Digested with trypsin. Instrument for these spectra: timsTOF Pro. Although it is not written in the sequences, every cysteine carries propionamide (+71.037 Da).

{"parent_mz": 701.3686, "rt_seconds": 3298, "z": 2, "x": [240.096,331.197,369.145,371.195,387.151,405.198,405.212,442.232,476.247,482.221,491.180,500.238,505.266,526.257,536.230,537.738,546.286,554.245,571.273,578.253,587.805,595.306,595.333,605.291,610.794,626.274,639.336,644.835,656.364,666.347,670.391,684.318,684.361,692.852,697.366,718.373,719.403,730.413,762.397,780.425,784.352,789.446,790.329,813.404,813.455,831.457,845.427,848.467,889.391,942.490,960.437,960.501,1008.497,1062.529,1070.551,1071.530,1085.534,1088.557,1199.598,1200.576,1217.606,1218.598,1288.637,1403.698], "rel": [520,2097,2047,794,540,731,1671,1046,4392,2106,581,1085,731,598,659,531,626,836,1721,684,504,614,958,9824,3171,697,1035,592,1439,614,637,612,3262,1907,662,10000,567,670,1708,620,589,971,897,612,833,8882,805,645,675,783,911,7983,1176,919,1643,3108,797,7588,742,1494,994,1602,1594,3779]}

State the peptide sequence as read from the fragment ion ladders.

The precursor ion at m/z 701.3686 carries charge 2+, so its neutral mass is 1400.723 Da.

y series, read from the C-terminus, beginning at water plus a proton (19.018):
y? 405.212: +386.194 = a gap that this step does not resolve
y? 476.247: +71.035 = A
y? 605.291: +129.044 = E
y? 718.373: +113.082 = L/I
y? 831.457: +113.084 = L/I
y? 960.501: +129.044 = E
y? 1088.557: +128.056 = Q
y? 1217.606: +129.049 = E
y? 1288.637: +71.031 = A
How far from the last y ion to MH+? 113.09 = L/I

b series, N-terminal residue first, counted from a proton (1.007):
b? 442.232: +441.225 = a gap that this step does not resolve
b? 571.273: +129.041 = E
b? 684.361: +113.088 = L/I

So far the sequence reads LAEQELLEA{386.194}, with masses in place of the unread parts. Mass does not tell L from I, so L stands for either.

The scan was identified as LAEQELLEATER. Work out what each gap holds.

TER weighs 386.191, for the gap of 386.194.
Calculated mass 1400.715 Da; observed 1400.723 Da.

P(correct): 0.99
Fragment ions: 371.195: internal QEL, 387.151: internal EQE, 405.212: y3, 442.232: b4, 476.247: y4, 500.238: internal EQEL, 554.245: b5-NH3, 571.273: b5, 605.291: y5, 656.364: a6, 666.347: b6-H2O, 684.361: b6, 692.852: p-NH3^2, 718.373: y6, 780.425: b7-NH3, 813.455: y7-H2O, 831.457: y7, 942.490: y8-H2O, 960.501: y8, 1070.551: y9-H2O, 1071.530: y9-NH3, 1088.557: y9, 1199.598: y10-H2O, 1200.576: y10-NH3, 1217.606: y10, 1288.637: y11